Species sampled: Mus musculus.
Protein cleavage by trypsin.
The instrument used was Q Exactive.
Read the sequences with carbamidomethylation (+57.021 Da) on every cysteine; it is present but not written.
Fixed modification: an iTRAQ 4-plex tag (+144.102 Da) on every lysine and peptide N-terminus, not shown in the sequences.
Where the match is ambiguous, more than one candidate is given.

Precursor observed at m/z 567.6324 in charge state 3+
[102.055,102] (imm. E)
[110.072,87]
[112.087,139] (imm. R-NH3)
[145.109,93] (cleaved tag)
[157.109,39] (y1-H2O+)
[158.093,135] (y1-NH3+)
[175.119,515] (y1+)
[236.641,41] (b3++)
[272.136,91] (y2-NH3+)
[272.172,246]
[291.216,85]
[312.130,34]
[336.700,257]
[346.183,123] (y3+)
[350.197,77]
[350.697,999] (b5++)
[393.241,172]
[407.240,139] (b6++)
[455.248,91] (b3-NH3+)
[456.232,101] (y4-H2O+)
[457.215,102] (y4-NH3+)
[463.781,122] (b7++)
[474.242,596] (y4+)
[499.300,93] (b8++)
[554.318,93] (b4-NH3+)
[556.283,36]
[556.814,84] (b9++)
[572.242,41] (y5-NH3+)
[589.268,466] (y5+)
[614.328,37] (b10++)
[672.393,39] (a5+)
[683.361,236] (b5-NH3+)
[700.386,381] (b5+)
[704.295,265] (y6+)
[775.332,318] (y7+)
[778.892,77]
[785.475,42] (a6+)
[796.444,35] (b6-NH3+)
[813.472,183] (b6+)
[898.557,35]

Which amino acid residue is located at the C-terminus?
R (arginine).

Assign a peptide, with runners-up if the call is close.
NGRVEIIAN[Deamidated]DQGNR
Certainty: 99%

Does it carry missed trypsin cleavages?
After R3; 1 in total.